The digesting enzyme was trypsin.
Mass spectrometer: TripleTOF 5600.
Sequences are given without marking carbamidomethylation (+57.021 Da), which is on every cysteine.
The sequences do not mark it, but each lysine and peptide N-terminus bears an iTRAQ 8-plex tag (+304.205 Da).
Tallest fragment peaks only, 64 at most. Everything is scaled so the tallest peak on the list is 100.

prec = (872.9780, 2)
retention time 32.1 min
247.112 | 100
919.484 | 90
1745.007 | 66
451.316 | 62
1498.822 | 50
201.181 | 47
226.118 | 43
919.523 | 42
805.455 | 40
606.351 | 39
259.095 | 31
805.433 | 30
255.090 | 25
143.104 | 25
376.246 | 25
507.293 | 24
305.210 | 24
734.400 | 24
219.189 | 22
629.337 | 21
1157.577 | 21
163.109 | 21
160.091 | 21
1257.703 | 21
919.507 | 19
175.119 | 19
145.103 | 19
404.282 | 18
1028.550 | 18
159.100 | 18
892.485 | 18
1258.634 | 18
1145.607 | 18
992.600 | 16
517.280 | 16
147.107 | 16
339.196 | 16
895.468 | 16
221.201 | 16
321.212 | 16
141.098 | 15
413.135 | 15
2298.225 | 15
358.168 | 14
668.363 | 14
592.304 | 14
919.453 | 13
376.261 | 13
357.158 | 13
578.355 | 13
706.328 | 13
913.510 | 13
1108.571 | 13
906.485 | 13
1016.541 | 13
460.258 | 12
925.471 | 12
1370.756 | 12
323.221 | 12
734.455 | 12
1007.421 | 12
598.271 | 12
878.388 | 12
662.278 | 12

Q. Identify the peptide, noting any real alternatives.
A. AMVQANPQILQPM, probability 0.99

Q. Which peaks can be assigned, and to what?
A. 247.112 y2, 1498.822 b11, 805.455 b5, 606.351 b3, 376.246 b1, 507.293 b2, 305.210 intact tag, 1257.703 b9, 919.507 b6, 357.158 y3-H2O, 578.355 a3, 1016.541 b7, 1370.756 b10

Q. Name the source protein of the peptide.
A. DNA repair protein RAD23 (Ahy_A04g017094, A0A445D9W3), residues 452 to 464 (other genes whose proteins hold it: 2).

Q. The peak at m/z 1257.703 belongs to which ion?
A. Peak m/z 1257.703 -> b9: the first 9 residues (AMVQANPQI), charge 1+.